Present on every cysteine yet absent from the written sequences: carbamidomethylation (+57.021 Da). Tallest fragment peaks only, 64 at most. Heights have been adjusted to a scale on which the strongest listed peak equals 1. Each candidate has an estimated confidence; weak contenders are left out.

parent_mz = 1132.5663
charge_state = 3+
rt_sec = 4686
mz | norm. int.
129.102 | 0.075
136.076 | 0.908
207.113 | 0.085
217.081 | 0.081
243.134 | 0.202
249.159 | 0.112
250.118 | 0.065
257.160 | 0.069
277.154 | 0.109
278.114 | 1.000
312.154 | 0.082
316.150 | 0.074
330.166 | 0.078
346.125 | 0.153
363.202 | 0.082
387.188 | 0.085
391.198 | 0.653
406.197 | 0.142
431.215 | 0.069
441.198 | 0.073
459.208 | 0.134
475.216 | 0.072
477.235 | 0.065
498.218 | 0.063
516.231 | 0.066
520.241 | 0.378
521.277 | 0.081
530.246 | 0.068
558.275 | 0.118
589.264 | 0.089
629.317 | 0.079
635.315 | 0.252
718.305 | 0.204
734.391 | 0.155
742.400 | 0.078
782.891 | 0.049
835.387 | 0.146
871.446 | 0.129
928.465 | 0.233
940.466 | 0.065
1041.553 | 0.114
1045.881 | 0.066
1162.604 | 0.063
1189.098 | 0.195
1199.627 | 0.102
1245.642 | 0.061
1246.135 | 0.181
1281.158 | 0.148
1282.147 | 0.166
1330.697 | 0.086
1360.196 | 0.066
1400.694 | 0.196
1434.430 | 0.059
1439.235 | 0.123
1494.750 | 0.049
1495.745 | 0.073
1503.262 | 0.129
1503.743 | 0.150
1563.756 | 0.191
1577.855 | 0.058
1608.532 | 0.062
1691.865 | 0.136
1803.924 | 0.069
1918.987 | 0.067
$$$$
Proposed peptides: {"(+43.01)-AYLESEVAISEELVQKYSNSALGHVNCTIK": 0.99}
Modified residues: carbamylation on the N-terminus; Formula: C147H235N39O51S; Precursor mass error: +1.6 ppm; Bond coverage: 18 of 29; Organism: Homo sapiens; Residues whose order the peaks leave open: A1-Y2, S5-E6, S10-L13, V14-Q15, S18-N19, S20-A21, C27-K30
Marked peaks: 521.277 -> y4; 635.315 -> y5; 734.391 -> y6; 871.446 -> y7; 928.465 -> y8; 1041.553 -> y9; 1199.627 -> y11; 1400.694 -> y13; 1563.756 -> y14; 1691.865 -> y15; 1918.987 -> y17; 1189.098 -> y21^2+; 1245.642 -> y22^2+; 1281.158 -> y23^2+; 1330.697 -> y24^2+; 1503.262 -> y27^2+; 278.114 -> b2; 391.198 -> b3; 520.241 -> b4; 835.387 -> b7; 129.102 -> y1-H2O; 1494.750 -> y27-NH3^2+; 589.264 -> b5-H2O; 718.305 -> b6-H2O; 250.118 -> a2; 363.202 -> a3; 217.081 -> int ES; 243.134 -> int LE; 249.159 -> int YL-CO; 257.160 -> int QK; 277.154 -> int YL; 312.154 -> int LES-H2O; 316.150 -> int SEV; 330.166 -> int LES; 346.125 -> int ESE; 387.188 -> int SEVA; 406.197 -> int YLE; 459.208 -> int LESE; 136.076 -> imm. Y

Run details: The biological material was derived from Homo sapiens. Protease: trypsin. The fragments were produced by HCD.